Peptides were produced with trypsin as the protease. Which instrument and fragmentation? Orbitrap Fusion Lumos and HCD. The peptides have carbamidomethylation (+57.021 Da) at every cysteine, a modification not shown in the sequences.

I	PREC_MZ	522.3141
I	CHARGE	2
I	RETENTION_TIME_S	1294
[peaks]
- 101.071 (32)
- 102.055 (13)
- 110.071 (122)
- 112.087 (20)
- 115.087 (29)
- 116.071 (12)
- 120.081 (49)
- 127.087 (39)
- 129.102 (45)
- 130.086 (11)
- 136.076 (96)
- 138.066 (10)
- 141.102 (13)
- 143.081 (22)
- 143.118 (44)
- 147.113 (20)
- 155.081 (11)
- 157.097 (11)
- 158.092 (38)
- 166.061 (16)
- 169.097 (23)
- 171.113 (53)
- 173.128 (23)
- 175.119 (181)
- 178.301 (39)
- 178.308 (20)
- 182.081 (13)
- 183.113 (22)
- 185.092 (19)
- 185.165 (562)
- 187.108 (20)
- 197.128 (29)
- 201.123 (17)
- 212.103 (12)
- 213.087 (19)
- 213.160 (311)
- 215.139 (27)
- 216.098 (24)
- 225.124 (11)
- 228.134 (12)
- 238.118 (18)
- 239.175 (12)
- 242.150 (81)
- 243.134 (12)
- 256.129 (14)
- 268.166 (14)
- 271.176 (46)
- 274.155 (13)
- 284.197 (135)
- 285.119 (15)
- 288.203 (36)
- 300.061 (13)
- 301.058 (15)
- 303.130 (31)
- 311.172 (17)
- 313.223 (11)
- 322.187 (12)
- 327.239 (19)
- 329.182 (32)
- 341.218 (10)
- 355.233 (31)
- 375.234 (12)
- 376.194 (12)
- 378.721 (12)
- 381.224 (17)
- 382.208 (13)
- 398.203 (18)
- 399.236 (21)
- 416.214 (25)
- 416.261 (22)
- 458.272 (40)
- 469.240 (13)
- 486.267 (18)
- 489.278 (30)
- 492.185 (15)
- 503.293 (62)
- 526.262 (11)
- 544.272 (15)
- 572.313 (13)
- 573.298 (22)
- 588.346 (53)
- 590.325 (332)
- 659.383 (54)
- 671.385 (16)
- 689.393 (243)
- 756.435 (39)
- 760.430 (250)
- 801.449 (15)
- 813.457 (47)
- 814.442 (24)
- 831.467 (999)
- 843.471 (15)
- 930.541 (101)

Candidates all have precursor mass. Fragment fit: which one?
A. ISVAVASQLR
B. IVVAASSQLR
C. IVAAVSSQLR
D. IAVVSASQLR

C: IVAAVSSQLR. In terms of matched b and y ions, the counts are 7 for A, 9 for B, 12 for C and 8 for D.

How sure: very high, 99%
Peak assignments: {"101.071": "immonium Q", "112.087": "immonium R-NH3", "115.087": "internal AA-CO", "143.081": "internal AA", "143.118": "internal VA-CO", "158.092": "y1-NH3", "169.097": "internal VS-H2O", "171.113": "internal VA", "175.119": "y1", "185.165": "a2", "187.108": "internal VS", "213.160": "b2", "216.098": "internal SQ", "242.150": "internal QL", "271.176": "y2-NH3", "284.197": "b3", "285.119": "internal SSQ-H2O", "288.203": "y2", "303.130": "internal SSQ", "311.172": "internal SQL-H2O", "327.239": "a4", "329.182": "internal SQL", "341.218": "internal VAAV", "355.233": "b4", "399.236": "y3-NH3", "416.214": "internal SSQL", "416.261": "y3", "486.267": "y4-NH3", "503.293": "y4", "572.313": "y5-H2O", "573.298": "y5-NH3", "590.325": "y5", "671.385": "y6-H2O", "689.393": "y6", "760.430": "y7", "813.457": "y8-H2O", "814.442": "y8-NH3", "831.467": "y8", "930.541": "y9"}